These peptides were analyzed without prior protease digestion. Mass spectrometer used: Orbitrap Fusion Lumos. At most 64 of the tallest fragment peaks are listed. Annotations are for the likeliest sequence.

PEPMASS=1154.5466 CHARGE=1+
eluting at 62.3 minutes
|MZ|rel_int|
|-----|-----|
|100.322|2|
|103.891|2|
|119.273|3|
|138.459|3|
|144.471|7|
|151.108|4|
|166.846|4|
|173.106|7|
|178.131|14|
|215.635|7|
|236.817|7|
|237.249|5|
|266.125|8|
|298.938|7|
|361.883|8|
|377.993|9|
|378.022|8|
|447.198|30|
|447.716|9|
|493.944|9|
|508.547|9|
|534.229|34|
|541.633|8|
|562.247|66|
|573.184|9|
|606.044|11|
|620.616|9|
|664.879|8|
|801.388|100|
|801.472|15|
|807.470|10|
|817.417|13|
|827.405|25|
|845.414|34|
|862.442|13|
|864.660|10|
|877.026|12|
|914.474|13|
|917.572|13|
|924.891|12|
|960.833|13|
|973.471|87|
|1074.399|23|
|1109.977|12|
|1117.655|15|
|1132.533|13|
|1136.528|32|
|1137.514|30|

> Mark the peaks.
447.20 y(3); 534.23 y(4); 801.39 y(7); 914.47 y(8); 845.41 b(8); 973.47 b(9); 827.41 b(8)-H2O; 817.42 a(8); 1136.53 parent-H2O; 1137.51 parent-NH3; 266.13 HQ internal

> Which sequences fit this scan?
(pyro)-QELPGLSHQY
Chance of being right: 99%

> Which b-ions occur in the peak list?
b8 and b9.

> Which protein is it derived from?
DNA repair nuclease/redox regulator APEX1 (APEX1, P27695), residues 109 to 118.

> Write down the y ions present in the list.
y3, y4, y7 and y8.

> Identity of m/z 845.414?
m/z 845.414, ion b(8), the first 8 residues (QELPGLSH), charge 1+.